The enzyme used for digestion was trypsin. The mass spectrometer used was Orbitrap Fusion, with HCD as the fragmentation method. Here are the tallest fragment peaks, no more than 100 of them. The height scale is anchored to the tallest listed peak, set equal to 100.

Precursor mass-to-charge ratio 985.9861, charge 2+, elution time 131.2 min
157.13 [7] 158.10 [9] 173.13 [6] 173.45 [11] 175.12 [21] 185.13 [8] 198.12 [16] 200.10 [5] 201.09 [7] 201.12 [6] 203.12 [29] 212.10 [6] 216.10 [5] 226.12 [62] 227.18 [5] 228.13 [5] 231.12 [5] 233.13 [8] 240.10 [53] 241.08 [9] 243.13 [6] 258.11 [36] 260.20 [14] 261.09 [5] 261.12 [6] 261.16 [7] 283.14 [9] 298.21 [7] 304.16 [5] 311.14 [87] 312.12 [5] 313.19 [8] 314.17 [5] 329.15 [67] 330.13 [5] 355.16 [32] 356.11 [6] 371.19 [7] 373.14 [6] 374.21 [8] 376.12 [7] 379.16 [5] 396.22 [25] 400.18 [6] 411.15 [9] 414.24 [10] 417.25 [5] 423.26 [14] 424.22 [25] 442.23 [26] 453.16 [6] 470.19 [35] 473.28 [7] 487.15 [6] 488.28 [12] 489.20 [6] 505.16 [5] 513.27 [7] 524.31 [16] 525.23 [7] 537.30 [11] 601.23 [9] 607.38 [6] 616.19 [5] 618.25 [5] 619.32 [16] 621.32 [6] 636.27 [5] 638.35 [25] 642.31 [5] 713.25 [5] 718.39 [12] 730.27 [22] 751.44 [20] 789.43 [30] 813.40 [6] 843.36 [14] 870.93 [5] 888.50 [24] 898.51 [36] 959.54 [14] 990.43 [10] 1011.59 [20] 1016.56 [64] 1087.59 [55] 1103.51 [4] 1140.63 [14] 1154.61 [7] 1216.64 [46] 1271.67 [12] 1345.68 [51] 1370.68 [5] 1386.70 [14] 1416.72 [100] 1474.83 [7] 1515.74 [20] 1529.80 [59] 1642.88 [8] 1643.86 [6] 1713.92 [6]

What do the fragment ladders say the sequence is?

The precursor ion (m/z 985.9861, charge 2+) has a neutral mass of 1969.958 Da.

Take water plus a proton (19.018) as the start and read the y series from the C-terminus:
y2 260.20: +241.18 = a gap that may be K + L/I (this step gives no order)
y3 423.26: +163.06 = Y
y4 524.31: +101.05 = T
y5 638.35: +114.04 = N
y6 751.44: +113.09 = L/I
y7 898.51: +147.07 = F
y8 1011.59: +113.08 = L/I
y9 1140.63: +129.04 = E
y10 1271.67: +131.04 = M
y11 1386.70: +115.03 = D
y12 1515.74: +129.04 = E
Step from the final y ion to the whole peptide (MH+): 455.22 = a gap (residues unknown)

Combined: [gap 455.22]EDMELFLNTY[gap 241.18]. These steps give only the mass of each gap. L = Leu or Ile.

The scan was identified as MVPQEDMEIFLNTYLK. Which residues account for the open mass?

455.22 = MVPQ (calculated 455.220)
241.18 = LK (calculated 241.179)
Whole peptide: calculated 1969.953 Da, measured 1969.958.

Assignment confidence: near certain, 99%
Ions assigned: 203.12 (a(2)), 231.12 (b(2)), 260.20 (y(2)), 423.26 (y(3)), 524.31 (y(4)), 621.32 (y(5)-NH3), 638.35 (y(5)), 751.44 (y(6)), 813.40 (y(13)-H2O(2+)), 870.93 (y(14)(2+)), 898.51 (y(7)), 1011.59 (y(8)), 1140.63 (y(9)), 1271.67 (y(10)), 1386.70 (y(11)), 1515.74 (y(12))
Further peaks fit a co-eluting peptide: EQAIIAEEAGAVAVMALER (2+), giving 175.12 (y(1)), 258.11 (b(2)), 304.16 (y(2)), 329.15 (b(3)), 417.25 (y(3)), 442.23 (b(4)), 488.28 (y(4)), 619.32 (y(5)), 718.39 (y(6)), 789.43 (y(7)), 888.50 (y(8)), 959.54 (y(9)), 1016.56 (y(10)), 1087.59 (y(11)), 1216.64 (y(12)), 1345.68 (y(13)), 1416.72 (y(14)), 1529.80 (y(15)), 1642.88 (y(16)), 1713.92 (y(17))